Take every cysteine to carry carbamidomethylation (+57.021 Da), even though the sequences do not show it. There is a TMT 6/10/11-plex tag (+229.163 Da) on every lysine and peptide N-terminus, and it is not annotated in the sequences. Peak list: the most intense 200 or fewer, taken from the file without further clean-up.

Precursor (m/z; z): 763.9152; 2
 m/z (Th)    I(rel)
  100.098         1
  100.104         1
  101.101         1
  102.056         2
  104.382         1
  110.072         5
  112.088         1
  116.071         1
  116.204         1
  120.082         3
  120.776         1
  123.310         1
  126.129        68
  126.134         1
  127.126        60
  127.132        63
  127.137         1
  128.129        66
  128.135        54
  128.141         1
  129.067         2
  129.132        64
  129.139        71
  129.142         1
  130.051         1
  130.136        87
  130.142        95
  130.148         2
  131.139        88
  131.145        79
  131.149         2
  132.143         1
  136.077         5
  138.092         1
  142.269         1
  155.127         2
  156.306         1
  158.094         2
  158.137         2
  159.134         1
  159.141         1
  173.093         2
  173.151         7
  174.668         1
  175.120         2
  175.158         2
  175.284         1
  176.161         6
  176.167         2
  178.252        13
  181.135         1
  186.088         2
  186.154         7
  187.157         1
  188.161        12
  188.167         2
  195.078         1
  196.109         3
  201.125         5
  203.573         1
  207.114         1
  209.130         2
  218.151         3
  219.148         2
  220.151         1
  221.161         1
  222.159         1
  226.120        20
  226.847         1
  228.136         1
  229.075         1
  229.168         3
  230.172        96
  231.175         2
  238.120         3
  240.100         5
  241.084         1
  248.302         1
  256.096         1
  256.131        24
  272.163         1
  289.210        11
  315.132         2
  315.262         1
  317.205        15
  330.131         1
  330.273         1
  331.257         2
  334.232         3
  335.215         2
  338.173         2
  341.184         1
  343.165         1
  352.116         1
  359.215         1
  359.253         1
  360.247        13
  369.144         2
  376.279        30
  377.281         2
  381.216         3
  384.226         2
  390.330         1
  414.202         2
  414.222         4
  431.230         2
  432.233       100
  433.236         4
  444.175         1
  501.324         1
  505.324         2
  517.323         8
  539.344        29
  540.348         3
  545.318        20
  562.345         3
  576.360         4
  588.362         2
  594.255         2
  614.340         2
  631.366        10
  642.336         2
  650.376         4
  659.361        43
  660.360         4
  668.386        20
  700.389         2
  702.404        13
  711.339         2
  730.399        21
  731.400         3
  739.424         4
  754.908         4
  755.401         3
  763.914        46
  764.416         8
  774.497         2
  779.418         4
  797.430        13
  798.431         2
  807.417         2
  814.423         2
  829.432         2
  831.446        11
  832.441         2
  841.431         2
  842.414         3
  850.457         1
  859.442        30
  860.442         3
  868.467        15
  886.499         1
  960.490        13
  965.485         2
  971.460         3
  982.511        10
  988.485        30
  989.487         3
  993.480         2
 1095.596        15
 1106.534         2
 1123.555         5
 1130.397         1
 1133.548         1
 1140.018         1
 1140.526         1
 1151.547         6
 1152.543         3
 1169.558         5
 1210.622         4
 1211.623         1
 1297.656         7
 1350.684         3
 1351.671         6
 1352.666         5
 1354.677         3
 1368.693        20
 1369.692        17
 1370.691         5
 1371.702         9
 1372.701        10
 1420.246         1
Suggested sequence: SDLNAEEYK (0.99)
Modified residues: only the fixed ones
Formula: C61[13C]8H109N13[15N]2O23
Backbone bonds with an ion: 8 of 8
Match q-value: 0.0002
Protein: DNA-damage-inducible protein D (Dhaf_4089, B8FT82)
Taxon: Desulfitobacterium hafniense
Neutral mass: 1525.816 Da
Labelled peaks: imm. E 102.056, tag reporter 126.129, tag reporter 126.134, tag reporter 127.126, tag reporter 127.132, tag reporter 127.137, tag reporter 128.129, tag reporter 128.135, tag reporter 128.141, tag reporter 129.132, tag reporter 129.139, tag reporter 129.142, tag reporter 130.136, tag reporter 130.142, tag reporter 130.148, tag reporter 131.139, tag reporter 131.145, tag reporter 131.149, tag reporter isotope 132.143, imm. Y 136.077, internal NA-CO 158.094, internal NA 186.088, internal LN 228.136, whole tag 230.172, whole tag isotope 231.175, a1 289.210, internal NAE 315.132, b1 317.205, internal AEE 330.131, internal DLN 343.165, y1-NH3 359.253, y1 376.279, y1 isotope 377.281, internal DLNA 414.202, b2-H2O 414.222, b2 432.233, b2 isotope 433.236, internal NAEE 444.175, a3 517.323, y2 539.344, y2 isotope 540.348, b3 545.318, a4 631.366, b4-NH3 642.336, y3-H2O 650.376, b4 659.361, b4 isotope 660.360, y3 668.386, a5 702.404, b5 730.399, b5 isotope 731.400, prec-H2O++ 754.908, prec++ 763.914, prec++ isotope 764.416, y4-H2O 779.418, y4 797.430, y4 isotope 798.431, a6 831.446, b6-H2O 841.431, b6-NH3 842.414, y5-H2O 850.457, b6 859.442, b6 isotope 860.442, y5 868.467, a7 960.490, y6-NH3 965.485, b7-NH3 971.460, y6 982.511, b7 988.485, b7 isotope 989.487, y7 1095.596, a8 1123.555, b8-H2O 1133.548, b8 1151.547, b8 isotope 1152.543, y8 1210.622, y8 isotope 1211.623

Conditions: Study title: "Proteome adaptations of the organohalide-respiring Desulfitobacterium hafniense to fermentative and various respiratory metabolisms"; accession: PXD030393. Species of origin: Desulfitobacterium hafniense DCB-2. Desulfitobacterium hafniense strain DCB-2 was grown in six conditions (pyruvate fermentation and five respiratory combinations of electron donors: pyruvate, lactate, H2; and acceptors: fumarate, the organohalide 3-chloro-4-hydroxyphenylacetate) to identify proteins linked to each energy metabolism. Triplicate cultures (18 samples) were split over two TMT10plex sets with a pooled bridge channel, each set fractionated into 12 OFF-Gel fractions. Conditions of this sample: strain: DCB-2; material: cells; extract: OFF-Gel peptide fraction; fraction: 01. Enzymatic digestion was performed using trypsin. The fragmentation method was HCD, and the measurements were made on Orbitrap Fusion Lumos.